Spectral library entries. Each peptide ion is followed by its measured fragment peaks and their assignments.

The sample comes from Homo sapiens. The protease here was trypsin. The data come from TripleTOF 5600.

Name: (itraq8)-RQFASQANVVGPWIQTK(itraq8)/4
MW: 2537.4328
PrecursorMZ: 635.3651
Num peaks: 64
110.07 6
130.07 8
133.09 100
136.08 6
141.10 6
143.10 12
145.11 14
147.11 6
155.08 11
157.09 6
159.09 15
161.11 4
175.12 9
177.11 26
187.09 4
187.14 4
201.18 33
203.18 8
205.19 10
219.19 23
221.19 4
227.11 5
242.14 5
256.15 16
284.14 11
286.15 5
288.21 4
305.21 12
313.17 11
323.22 6
341.16 11
344.16 4
404.24 6 b4++
418.29 5
427.19 5
440.27 4
447.77 4
451.31 53 y1+
511.79 9 b6++
512.28 4
519.35 6
547.32 17
547.80 4
552.36 35 y2+
553.39 4
566.34 4
590.34 6
603.83 5
614.35 5
639.85 4
640.37 5
645.39 9
653.36 4
653.86 14 b9++
654.38 12
662.41 8 y3-H2O+
663.40 16 y3-NH3+
680.42 19 y3+
703.40 16 b10++
732.40 6
807.48 4 b4+
873.45 4
1207.64 56 b8+
1462.80 13 b11+
Match probability: 99%

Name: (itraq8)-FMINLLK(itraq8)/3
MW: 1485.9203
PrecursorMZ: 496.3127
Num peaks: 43
104.05 9 imm. M
141.10 8
147.11 18
159.10 7
188.15 7
201.18 16
203.19 13
205.19 11
219.19 16
221.19 9
223.20 12
251.10 4
272.17 5
303.21 5
305.21 10 intact tag
424.29 12
441.24 5
451.32 100 y1+
452.28 63 b1+
461.31 5
555.33 16 a2+
564.41 20 y2+
583.31 60 b2+
584.30 5
584.36 5
604.38 3
616.36 3
617.37 3
645.40 3
677.49 8 y3+
696.41 18 b3+
782.43 3
782.48 3
810.45 32 b4+
811.44 5
835.58 7
923.58 5
1019.58 3 b6-NH3+
1091.60 2
1134.97 2
1177.74 2
1250.90 2
1256.74 2
Match probability: 99%

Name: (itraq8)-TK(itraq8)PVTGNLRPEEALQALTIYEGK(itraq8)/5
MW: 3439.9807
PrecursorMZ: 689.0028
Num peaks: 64
101.08 13
136.08 52 imm. Y
141.10 12
143.10 13
145.10 18
147.11 9
157.13 8
159.10 9
175.12 7
187.14 11
197.13 14 int(PV)
201.18 71
202.09 7
202.18 11
203.18 20
205.19 14
215.14 13 int(LT)
219.19 33
221.20 8
227.11 9
249.16 5
265.12 16
268.17 11
293.12 16 int(YE)
305.21 13 intact tag
376.25 7
388.24 8
405.78 5
418.29 7
419.28 5
419.78 12 b2++
433.27 5
451.31 39 y1+
507.33 7
508.34 100 y2+
619.36 10 y3-H2O+
637.38 39 y3+
639.36 4
658.72 5
668.07 22 b13+++
668.38 13
705.75 10 b14+++
706.10 11
706.41 8
739.10 7
739.45 7
748.08 5
749.09 8
772.11 13 b16+++
800.45 60 y4+
837.83 12
913.53 9 y5+
1044.60 6
1045.12 5
1058.13 9 b14++
1058.62 12
1122.20 5
1122.68 7
1158.18 7
1164.60 5
1931.13 7 b12+
2002.15 8 b13+
2132.26 5
2243.32 34 b15+
Match probability: 99%

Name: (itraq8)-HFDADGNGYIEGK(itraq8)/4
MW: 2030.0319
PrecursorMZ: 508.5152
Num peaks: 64
110.07 20 imm. H
130.06 3
130.09 4
136.08 100 imm. Y
139.09 8
141.10 8
143.10 20
145.10 19
147.11 12
149.12 5
153.11 5
157.10 4
158.09 6
159.10 9
161.11 6
162.09 4
169.12 3
172.07 6
175.12 5
187.13 6
201.18 52
203.18 16
205.19 7
215.13 6
219.19 39
221.20 11
221.64 4 b1++
223.20 6
227.12 4
243.13 7 int(IE)
263.10 3 int(FD)
290.15 3
304.23 4
305.21 16 intact tag
315.16 6
323.23 10
414.27 11 a1+
415.16 4
418.30 4
420.24 6
434.26 4
440.28 12
442.27 18 b1+
451.31 32 y1+
468.27 3
517.26 4
550.76 4 b8-H2O++
551.24 6 b8-NH3++
561.34 6 a2+
589.34 5 b2+
619.38 7
637.38 26 y3+
704.36 12
704.36 12 b3+
750.47 4 y4+
775.40 5 b4+
890.43 10 b5+
947.44 10 b6+
1015.55 7
1061.50 11 b7+
1090.55 3
1118.51 6 b8+
1118.52 30
1253.57 7
Match probability: 99%

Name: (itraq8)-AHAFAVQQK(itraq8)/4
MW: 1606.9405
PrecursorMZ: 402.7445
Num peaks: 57
110.07 57 imm. H
129.07 9
136.08 24
141.10 26
143.10 20
145.11 22
147.11 23
149.12 18
153.11 23
160.09 15
162.10 8
163.10 14
175.12 19
201.18 73
203.18 34
205.19 20
215.13 9
219.19 24
221.20 9
304.23 14
305.21 26 intact tag
348.26 7 a1+
375.24 7
376.25 100 b1+
440.28 9
450.31 8
451.32 91 y1+
461.31 9
474.31 7
507.29 8
513.30 25
513.31 64 b2+
556.34 5
562.35 12 y2-NH3+
566.34 4 b3-H2O+
579.38 8 y2+
584.35 72 b3+
584.35 8
585.34 5
602.34 4
645.41 4
658.43 4
673.37 5
674.39 5
701.41 3
703.42 16 a4+
731.42 30 b4+
731.42 4
802.42 4
802.45 55 b5+
802.47 7
803.49 3
902.50 3
996.44 1
1029.61 1
1069.22 1
1121.63 1
Match probability: 99%